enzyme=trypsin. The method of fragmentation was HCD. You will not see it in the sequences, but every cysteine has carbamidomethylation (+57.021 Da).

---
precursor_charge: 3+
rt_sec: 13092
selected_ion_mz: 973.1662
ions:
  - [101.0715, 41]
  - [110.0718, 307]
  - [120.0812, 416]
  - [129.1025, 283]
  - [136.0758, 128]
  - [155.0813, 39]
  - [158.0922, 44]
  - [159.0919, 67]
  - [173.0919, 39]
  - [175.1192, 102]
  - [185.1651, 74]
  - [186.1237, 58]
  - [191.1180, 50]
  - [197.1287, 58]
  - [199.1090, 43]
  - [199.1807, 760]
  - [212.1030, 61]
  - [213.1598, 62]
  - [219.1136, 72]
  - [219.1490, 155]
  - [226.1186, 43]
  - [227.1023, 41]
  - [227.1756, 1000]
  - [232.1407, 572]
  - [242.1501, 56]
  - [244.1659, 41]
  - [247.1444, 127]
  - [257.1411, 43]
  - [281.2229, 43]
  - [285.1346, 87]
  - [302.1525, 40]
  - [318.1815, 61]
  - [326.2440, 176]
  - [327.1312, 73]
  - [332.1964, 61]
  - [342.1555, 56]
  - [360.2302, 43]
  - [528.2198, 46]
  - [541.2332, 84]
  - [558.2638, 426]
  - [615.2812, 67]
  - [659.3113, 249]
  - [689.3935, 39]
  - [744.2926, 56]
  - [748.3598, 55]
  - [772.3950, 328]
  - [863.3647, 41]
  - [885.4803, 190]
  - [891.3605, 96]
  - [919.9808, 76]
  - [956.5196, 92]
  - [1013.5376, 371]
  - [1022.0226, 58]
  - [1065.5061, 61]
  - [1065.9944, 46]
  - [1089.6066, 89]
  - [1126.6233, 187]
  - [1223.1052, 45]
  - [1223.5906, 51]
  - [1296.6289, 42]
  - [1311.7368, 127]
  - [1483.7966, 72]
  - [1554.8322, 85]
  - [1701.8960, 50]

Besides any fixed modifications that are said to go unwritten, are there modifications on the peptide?
No modification to report.

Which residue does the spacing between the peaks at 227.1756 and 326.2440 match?
gap=99.0684; residue=valine (V); residue mass=99.0684

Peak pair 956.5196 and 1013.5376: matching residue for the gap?
The difference is 57.0180, which corresponds to glycine (G), residue mass 57.0215.

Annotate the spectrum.
110.0718 -> imm H | 120.0812 -> imm F | 155.0813 -> internal-AT-H2O | 158.0922 -> y1-NH3 | 173.0919 -> internal-AT | 175.1192 -> y1 | 185.1651 -> internal-LV-CO | 186.1237 -> internal-GK | 191.1180 -> internal-FA-CO | 199.1090 -> internal-TP | 199.1807 -> a2 | 212.1030 -> internal-PN | 213.1598 -> internal-LV | 219.1136 -> internal-FA | 219.1490 -> internal-VF-CO | 227.1756 -> b2 | 232.1407 -> y2 | 242.1501 -> internal-LGA | 247.1444 -> internal-VF | 257.1411 -> internal-FH-CO | 285.1346 -> internal-FH | 318.1815 -> internal-VFA | 326.2440 -> b3 | 327.1312 -> internal-PND | 342.1555 -> internal-GFH | 360.2302 -> internal-LVF | 541.2332 -> y5-NH3 | 558.2638 -> y5 | 659.3113 -> y6 | 772.3950 -> y7 | 885.4803 -> y8 | 919.9808 -> y18^2 | 956.5196 -> y9 | 1013.5376 -> y10 | 1022.0226 -> y20^2 | 1126.6233 -> y11 | 1223.1052 -> y24^2 | 1296.6289 -> y25^2 | 1311.7368 -> y13 | 1483.7966 -> y15 | 1554.8322 -> y16 | 1701.8960 -> y17

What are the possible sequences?
LLVFATDDGFHFAGDGKLGAILTPNDGR
Posterior probability: 99%

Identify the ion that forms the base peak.
m/z 227.1756, ion b2, the first 2 residues (LL), charge 1+.